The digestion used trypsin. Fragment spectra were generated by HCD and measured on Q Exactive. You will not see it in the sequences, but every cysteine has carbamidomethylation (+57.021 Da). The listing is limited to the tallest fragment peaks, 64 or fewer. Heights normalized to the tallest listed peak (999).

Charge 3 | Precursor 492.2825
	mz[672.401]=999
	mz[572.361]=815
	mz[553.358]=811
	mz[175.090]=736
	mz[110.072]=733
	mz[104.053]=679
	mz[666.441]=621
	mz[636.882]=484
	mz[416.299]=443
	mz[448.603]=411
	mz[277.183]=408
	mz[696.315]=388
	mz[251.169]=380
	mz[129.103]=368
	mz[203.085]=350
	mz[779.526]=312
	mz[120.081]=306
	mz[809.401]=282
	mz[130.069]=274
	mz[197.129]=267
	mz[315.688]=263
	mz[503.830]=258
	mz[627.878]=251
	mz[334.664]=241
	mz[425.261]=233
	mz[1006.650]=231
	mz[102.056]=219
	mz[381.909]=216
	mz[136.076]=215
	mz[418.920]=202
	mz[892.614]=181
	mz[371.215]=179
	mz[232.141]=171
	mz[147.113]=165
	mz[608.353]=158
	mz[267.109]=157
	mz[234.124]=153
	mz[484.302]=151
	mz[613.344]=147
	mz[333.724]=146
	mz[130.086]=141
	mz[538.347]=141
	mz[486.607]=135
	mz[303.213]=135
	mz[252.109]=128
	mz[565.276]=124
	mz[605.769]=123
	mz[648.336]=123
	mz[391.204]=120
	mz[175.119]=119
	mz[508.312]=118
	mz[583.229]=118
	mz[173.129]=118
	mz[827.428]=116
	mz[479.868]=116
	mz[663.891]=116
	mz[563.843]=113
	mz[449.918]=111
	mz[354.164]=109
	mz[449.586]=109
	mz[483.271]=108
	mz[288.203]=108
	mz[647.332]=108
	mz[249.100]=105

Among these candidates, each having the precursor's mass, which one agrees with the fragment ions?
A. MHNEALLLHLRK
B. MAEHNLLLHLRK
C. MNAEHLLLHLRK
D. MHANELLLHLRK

B fits best. Matched b and y ions by option: 13 for A, 18 for B, 13 for C and 13 for D.

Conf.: 99%
Fragment assignments: 147.113 y1 +K; 303.213 y2 +R; 416.299 y3 +L; 553.358 y4 +H; 277.183 y4^2; 666.441 y5 +L; 333.724 y5^2; 779.526 y6 +L; 892.614 y7 +L; 1006.650 y8 +N; 503.830 y8^2; 572.361 y9^2 +H; 381.909 y9^3; 636.882 y10^2 +E; 672.401 y11^2 +A; 448.603 y11^3; 203.085 b2 +MA; 583.229 b5 +EHN; 696.315 b6 +L; 809.401 b7 +L; 129.103 y1-18; 130.086 y1-17; 563.843 y9-17^2; 627.878 y10-18^2; 663.891 y11-17^2; 175.090 a2; 486.607 precursor-17^3; 249.100 int EH-18; 252.109 int HN; 267.109 int EH; 102.056 immonium E; 104.053 immonium M; 110.072 immonium H